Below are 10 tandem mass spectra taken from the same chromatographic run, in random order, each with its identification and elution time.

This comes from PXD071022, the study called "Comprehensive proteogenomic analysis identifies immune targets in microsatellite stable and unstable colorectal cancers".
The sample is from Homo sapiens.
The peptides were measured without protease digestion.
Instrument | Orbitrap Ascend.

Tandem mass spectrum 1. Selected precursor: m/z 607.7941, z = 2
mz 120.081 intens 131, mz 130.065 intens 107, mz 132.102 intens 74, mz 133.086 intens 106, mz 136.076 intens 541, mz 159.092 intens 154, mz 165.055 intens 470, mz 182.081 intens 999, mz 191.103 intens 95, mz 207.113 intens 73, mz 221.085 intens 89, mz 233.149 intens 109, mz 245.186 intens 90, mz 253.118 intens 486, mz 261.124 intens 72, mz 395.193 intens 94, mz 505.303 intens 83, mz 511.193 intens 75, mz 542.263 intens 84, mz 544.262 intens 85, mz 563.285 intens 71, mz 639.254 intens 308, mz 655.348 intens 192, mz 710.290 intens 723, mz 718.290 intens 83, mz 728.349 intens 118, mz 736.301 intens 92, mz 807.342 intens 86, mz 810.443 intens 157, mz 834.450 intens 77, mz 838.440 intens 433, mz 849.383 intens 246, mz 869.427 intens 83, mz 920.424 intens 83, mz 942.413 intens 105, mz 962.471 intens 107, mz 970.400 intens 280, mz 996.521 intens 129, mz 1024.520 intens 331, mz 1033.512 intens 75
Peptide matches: {"[Gln->pyro-Glu]-QHDFQAPYLL": "98%"}
Fragment assignments:
b_6: 710.290
Y immonium: 136.076
b_5: 639.254
b_8: 970.400
F immonium: 120.081
a_8: 942.413
y_2: 245.186
b_7: 807.342
y_4: 505.303
b_4: 511.193
y_1: 132.102
Retention time: 108.4 min

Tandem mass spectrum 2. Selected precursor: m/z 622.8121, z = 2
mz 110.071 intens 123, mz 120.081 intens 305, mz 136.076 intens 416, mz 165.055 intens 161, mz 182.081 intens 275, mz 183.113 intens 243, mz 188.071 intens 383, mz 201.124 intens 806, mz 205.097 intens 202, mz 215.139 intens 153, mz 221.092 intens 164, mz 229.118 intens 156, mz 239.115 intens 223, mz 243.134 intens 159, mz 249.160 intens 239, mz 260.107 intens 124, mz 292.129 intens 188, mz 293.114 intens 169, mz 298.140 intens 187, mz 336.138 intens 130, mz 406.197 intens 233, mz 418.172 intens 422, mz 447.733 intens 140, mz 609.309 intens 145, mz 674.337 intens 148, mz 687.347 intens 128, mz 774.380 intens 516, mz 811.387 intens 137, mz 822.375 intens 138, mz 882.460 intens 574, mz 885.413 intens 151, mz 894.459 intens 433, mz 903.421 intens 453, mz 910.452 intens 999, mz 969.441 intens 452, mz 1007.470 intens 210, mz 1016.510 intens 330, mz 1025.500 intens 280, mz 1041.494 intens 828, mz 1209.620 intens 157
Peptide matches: {"EVIESGLVHDF": "99%"}
Fragment assignments:
a_2: 201.124
y_7: 774.380
y_8: 903.421
y_3: 418.172
y_9: 1016.510
F immonium: 120.081
b_2: 229.118
y_8-18: 885.413
y_6: 687.347
H immonium: 110.071
Retention time: 86.0 min

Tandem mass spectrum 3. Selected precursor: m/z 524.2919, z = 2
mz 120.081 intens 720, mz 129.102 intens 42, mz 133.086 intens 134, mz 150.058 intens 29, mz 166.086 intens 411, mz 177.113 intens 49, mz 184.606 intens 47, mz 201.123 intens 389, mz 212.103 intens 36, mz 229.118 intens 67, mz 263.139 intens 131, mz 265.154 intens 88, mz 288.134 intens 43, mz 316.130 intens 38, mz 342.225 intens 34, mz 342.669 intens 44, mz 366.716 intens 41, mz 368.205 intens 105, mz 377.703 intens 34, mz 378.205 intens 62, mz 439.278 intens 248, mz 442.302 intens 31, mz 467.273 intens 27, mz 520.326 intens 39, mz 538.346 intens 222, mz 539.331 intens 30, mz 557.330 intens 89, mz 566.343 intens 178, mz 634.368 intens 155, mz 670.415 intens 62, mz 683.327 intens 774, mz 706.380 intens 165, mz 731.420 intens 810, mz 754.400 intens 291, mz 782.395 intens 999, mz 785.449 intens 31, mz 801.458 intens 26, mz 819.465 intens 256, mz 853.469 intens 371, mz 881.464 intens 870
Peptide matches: {"DIISKIDLM": "99%"}
Fragment assignments:
a_2: 201.123
y_7: 819.465
y_6: 706.380
y_2: 263.139
b_5: 557.330
b_2: 229.118
b_6: 670.415
y_1: 150.058
y_7-18: 801.458
Retention time: 100.4 min

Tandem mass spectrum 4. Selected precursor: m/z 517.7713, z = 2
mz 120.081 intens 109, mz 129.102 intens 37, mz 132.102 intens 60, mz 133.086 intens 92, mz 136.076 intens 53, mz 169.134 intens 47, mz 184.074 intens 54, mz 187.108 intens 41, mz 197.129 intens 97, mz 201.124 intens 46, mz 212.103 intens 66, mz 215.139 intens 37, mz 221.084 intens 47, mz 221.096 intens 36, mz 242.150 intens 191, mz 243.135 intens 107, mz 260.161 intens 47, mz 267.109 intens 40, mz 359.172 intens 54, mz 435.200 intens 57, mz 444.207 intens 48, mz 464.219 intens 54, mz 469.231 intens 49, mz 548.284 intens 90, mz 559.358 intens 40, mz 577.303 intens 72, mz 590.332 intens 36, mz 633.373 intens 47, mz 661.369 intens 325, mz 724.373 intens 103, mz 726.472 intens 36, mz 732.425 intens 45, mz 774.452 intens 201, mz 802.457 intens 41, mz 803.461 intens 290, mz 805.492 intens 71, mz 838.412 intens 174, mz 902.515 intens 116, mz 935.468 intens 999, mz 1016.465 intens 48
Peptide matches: {"VPNFLKDMA": "99%"}
Fragment assignments:
y_8: 935.468
y_7: 838.412
F immonium: 120.081
y_6: 724.373
b_2: 197.129
y_5: 577.303
internal-PN: 212.103
y_4: 464.219
internal-PNF: 359.172
a_2: 169.134
y_2: 221.096
Retention time: 90.6 min

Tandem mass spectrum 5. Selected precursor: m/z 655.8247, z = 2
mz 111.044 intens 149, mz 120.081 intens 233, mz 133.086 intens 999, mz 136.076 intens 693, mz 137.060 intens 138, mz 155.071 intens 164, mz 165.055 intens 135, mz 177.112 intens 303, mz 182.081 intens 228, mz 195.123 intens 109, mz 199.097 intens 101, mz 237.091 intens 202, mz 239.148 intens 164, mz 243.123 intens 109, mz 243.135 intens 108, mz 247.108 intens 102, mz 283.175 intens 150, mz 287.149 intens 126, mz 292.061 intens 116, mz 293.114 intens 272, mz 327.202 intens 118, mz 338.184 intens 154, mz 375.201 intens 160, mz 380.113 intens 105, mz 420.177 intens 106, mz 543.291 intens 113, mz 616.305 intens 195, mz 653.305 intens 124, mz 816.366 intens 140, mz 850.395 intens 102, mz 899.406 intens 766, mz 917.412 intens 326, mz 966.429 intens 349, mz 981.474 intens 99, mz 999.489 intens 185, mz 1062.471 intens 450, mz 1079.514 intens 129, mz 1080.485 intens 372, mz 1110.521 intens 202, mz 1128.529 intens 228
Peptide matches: {"SHIWEYTYVL": "98%"}
Fragment assignments:
b_7-18: 899.406
Y immonium: 136.076
b_8-18: 1062.471
b_8: 1080.485
b_7: 917.412
b_3: 338.184
b_6: 816.366
b_5: 653.305
Retention time: 106.4 min

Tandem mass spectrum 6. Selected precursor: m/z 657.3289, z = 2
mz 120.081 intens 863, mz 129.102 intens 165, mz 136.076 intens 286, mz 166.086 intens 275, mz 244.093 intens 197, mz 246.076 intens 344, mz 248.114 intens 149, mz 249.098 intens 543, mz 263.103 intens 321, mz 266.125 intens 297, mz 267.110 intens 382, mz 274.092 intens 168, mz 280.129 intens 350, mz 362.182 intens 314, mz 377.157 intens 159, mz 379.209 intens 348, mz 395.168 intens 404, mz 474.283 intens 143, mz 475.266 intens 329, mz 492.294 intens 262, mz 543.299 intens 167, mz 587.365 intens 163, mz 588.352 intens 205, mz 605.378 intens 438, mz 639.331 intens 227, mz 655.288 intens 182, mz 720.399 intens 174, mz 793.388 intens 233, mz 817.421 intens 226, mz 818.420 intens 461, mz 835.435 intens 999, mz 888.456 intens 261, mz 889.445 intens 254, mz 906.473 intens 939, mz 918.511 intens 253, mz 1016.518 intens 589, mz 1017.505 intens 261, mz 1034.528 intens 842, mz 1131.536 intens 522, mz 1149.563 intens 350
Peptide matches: {"QHIIIDDAQNF": "99%"}
Fragment assignments:
b_7: 835.435
b_8: 906.473
F immonium: 120.081
b_9: 1034.528
b_9-18: 1016.518
b_2-17: 249.098
b_10-17: 1131.536
b_5: 605.378
y_2: 280.129
b_3: 379.209
b_4-17: 475.266
y_2-17: 263.103
b_3-17: 362.182
b_2: 266.125
y_1: 166.086
b_4: 492.294
b_9-17: 1017.505
b_8-18: 888.456
b_8-17: 889.445
b_7-18: 817.421
b_5-17: 588.352
b_6: 720.399
b_5-18: 587.365
b_2-18: 248.114
b_4-18: 474.283
Retention time: 74.2 min

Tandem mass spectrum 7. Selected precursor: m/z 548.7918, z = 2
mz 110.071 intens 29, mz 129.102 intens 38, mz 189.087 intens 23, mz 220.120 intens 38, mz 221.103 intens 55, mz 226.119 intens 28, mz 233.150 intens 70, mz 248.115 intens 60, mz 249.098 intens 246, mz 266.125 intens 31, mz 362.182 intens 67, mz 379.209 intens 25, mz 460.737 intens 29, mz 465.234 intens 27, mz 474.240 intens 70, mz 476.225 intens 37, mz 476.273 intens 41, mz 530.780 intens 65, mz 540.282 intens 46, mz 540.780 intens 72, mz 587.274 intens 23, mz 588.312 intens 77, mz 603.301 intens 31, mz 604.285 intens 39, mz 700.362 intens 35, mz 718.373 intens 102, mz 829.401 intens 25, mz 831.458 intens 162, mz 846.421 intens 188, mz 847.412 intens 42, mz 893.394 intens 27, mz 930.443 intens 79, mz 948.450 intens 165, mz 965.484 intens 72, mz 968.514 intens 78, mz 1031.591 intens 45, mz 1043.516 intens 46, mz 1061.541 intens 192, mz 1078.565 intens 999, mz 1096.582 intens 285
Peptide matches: {"QHLNQKDTL": "99%"}
Fragment assignments:
p: 1096.582
b_2-17: 249.098
b_7-18: 846.421
b_8-17: 948.450
y_7: 831.458
y_6: 718.373
y_8: 968.514
b_8: 965.484
y_2: 233.150
b_8-18(2+): 474.240
b_3-17: 362.182
b_2-18: 248.115
p-17(2+): 540.282
b_7-17: 847.412
y_4: 476.273
b_5-17: 604.285
b_4-17: 476.225
y_6-18: 700.362
b_5-18: 603.301
b_2: 266.125
H immonium: 110.071
b_3: 379.209
Retention time: 23.2 min

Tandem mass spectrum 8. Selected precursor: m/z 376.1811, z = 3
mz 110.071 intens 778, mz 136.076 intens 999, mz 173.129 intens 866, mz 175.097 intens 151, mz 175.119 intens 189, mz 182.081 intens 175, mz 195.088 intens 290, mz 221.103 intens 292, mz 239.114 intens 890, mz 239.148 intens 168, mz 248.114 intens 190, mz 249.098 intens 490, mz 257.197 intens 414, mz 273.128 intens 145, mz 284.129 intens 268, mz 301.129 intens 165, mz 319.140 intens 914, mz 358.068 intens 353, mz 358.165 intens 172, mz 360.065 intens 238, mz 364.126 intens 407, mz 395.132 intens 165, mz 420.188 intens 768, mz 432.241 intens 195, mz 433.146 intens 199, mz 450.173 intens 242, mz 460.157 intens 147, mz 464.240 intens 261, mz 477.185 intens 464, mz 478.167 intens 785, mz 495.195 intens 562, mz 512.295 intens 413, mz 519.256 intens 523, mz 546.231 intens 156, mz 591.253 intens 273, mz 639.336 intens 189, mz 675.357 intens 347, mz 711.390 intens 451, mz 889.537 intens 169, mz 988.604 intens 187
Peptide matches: {"QHDNIVTHY": "99%"}
Fragment assignments:
Y immonium: 136.076
y_2: 319.140
internal-TH: 239.114
b_4-17: 478.167
H immonium: 110.071
y_3: 420.188
b_4: 495.195
y_4: 519.256
b_2-17: 249.098
b_4-18: 477.185
b_3-17: 364.126
internal-TH-18: 221.103
b_5-17: 591.253
b_2-18: 248.114
y_1: 182.081
y_2-18: 301.129
Retention time: 33.0 min

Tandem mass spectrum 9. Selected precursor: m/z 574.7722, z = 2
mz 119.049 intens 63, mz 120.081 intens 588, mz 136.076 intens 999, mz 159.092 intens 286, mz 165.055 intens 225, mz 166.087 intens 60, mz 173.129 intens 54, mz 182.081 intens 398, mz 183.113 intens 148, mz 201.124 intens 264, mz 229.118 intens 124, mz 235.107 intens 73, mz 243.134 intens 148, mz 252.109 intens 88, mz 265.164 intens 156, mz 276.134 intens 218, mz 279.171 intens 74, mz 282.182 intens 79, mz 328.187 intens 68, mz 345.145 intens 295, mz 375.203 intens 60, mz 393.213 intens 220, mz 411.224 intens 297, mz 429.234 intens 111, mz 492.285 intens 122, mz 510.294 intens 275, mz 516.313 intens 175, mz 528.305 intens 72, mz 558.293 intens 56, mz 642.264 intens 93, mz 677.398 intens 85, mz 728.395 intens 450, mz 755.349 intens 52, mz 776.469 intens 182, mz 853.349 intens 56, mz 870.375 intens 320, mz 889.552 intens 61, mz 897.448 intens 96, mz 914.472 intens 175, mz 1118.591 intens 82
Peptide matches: {"NHNFEIDFL": "99%"}
Fragment assignments:
F immonium: 120.081
b_7: 870.375
b_5: 642.264
b_2: 252.109
y_2: 279.171
b_7-17: 853.349
b_6: 755.349
Retention time: 107.4 min

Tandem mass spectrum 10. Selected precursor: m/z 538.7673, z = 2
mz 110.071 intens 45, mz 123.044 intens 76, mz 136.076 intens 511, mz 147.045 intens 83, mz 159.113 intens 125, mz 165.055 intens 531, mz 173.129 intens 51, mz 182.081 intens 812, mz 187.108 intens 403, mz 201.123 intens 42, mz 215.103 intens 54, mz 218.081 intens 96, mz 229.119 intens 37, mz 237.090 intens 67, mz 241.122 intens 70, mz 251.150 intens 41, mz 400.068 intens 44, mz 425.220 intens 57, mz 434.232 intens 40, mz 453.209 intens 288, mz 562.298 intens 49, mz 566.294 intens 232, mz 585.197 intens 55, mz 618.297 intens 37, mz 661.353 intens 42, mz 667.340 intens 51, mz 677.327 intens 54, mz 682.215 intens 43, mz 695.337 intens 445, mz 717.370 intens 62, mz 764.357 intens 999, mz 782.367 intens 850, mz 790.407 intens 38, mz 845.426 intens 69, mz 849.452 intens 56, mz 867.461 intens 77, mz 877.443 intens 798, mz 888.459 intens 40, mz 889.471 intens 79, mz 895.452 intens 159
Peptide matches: {"DSIHLESIY": "99%"}
Fragment assignments:
b_7-18: 764.357
b_7: 782.367
y_1: 182.081
b_8-18: 877.443
Y immonium: 136.076
b_6: 695.337
b_4: 453.209
b_5: 566.294
b_8: 895.452
a_8: 867.461
b_6-18: 677.327
internal-SI-28: 173.129
a_6: 667.340
H immonium: 110.071
internal-SI: 201.123
internal-IH: 251.150
Retention time: 80.2 min